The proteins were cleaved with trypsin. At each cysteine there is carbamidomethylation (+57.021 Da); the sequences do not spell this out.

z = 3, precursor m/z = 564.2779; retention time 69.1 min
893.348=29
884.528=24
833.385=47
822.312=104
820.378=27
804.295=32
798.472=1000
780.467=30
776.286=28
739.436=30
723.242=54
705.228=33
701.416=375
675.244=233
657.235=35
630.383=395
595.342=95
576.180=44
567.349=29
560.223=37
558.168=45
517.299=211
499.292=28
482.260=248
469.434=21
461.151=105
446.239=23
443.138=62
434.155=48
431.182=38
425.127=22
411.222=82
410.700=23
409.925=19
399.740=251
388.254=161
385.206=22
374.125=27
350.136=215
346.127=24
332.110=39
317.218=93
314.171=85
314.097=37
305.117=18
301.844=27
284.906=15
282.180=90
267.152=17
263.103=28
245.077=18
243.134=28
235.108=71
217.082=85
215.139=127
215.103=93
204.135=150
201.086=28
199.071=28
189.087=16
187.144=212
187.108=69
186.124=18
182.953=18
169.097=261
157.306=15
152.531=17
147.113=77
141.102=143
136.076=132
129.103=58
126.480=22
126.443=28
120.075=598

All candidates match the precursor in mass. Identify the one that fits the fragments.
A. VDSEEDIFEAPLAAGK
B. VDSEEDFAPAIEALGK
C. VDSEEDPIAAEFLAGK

B, i.e. VDSEEDFAPAIEALGK. Matches among the b and y ions: 6 for A, 15 for B and 7 for C.

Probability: 0.99
Peak assignments: y1-H2O 129.103, AP-CO internal 141.102, y1 147.113, AP internal 169.097, y2-H2O 186.124, a2 187.108, SE-CO internal 189.087, SE-H2O internal 199.071, EA internal 201.086, y2 204.135, b2 215.103, IE-CO internal 215.139, SE internal 217.082, DF-CO internal 235.108, IE internal 243.134, ED internal 245.077, DF internal 263.103, PAI internal 282.180, DSE-H2O internal 314.097, AIE internal 314.171, y3 317.218, DSE internal 332.110, SEE internal 346.127, AIEA internal 385.206, y4 388.254, y8(2+) 399.740, PAIE internal 411.222, b4 431.182, DSEE internal 461.151, PAIEA internal 482.260, y5-H2O 499.292, y5 517.299, b5 560.223, PAIEAL internal 595.342, y6 630.383, b6-H2O 657.235, b6 675.244, y7 701.416, y8-H2O 780.467, y8 798.472, b7-H2O 804.295, b7 822.312, b8 893.348